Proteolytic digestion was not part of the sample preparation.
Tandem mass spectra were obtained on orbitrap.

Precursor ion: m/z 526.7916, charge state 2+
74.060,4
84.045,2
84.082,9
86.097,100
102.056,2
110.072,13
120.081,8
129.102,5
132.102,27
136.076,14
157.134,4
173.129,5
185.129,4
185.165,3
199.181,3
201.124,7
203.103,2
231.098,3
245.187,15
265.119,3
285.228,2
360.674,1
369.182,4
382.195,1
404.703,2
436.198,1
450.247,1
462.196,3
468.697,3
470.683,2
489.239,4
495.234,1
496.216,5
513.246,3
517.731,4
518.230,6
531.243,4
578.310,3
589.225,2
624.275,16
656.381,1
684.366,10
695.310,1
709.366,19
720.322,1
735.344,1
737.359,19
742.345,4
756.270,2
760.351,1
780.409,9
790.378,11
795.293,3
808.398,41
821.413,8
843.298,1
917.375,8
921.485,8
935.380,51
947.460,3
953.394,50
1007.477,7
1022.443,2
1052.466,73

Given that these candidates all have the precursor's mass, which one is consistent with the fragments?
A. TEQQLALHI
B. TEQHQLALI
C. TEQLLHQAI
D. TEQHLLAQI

B, that is, TEQHQLALI. Matching b and y ions: 3 for A, 10 for B, 3 for C and 4 for D.

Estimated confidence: high
Marked peaks:
mz,ion
132.102,y1 +I
245.187,y2 +L
231.098,b2 +TE
496.216,b4 +QH
624.275,b5 +Q
737.359,b6 +L
369.182,b6(2+)
808.398,b7 +A
404.703,b7(2+)
921.485,b8 +L
360.674,b6-NH3(2+)
74.060,a1
203.103,a2
709.366,a6
157.134,int LA-CO
185.129,int LA
450.247,int HQLA
84.045,E-H2O immonium
86.097,L/I immonium
102.056,E immonium
110.072,H immonium